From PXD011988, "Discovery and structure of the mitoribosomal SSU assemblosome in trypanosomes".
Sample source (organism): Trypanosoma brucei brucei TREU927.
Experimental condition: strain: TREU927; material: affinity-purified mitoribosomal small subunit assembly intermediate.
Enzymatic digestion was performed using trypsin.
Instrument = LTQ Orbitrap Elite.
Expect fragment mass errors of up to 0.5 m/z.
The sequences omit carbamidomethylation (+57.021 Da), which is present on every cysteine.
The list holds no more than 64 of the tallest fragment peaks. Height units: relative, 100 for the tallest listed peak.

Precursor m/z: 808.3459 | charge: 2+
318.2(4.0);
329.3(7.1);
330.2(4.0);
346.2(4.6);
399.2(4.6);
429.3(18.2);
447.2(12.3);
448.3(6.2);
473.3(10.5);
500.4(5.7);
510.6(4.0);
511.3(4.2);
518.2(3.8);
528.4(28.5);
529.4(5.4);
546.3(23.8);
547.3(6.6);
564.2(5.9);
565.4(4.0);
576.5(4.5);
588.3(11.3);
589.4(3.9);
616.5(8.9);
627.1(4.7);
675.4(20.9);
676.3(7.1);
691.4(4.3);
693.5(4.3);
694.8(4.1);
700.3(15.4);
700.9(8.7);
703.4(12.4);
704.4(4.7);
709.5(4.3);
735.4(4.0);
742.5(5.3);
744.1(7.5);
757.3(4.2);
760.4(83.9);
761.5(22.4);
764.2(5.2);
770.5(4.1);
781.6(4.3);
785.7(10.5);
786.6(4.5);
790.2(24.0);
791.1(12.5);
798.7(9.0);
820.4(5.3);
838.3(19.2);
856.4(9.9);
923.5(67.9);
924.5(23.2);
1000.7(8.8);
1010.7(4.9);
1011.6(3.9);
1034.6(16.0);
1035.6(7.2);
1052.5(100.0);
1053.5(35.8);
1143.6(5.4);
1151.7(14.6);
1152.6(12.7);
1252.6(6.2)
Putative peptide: ESFTVEYGDDGSGPR (confidence 99%)
Modifications: none | Formula: C68H98N18O28 | Matched intensity: 68% | Backbone bonds with an ion: 10 of 14 | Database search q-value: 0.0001 | Source protein: Phosphotyrosine protein phosphatase I domain-containing protein (Tb09.160.2100, Q38FI3) | Taxon: Trypanosoma brucei | Precursor neutral mass: 1614.677 Da | Order not fixed by the main ion series: E1-S2, G11-S12, G13-R15
Peaks accounted for:
  329.3 y3
  346.2 b3-H2O
  399.2 y4-NH3
  447.2 b4-H2O
  473.3 y5
  546.3 b5-H2O
  564.2 b5
  576.5 y11++
  588.3 y6
  589.4 y6 isotope
  675.4 b6-H2O
  693.5 b6
  700.3 y13++
  703.4 y7
  704.4 y7 isotope
  760.4 y8
  761.5 y8 isotope
  838.3 b7-H2O
  856.4 b7
  923.5 y9
  924.5 y9 isotope
  1034.6 y10-H2O
  1052.5 y10
  1053.5 y10 isotope
  1143.6 b10
  1151.7 y11
  1152.6 y11 isotope
  1252.6 y12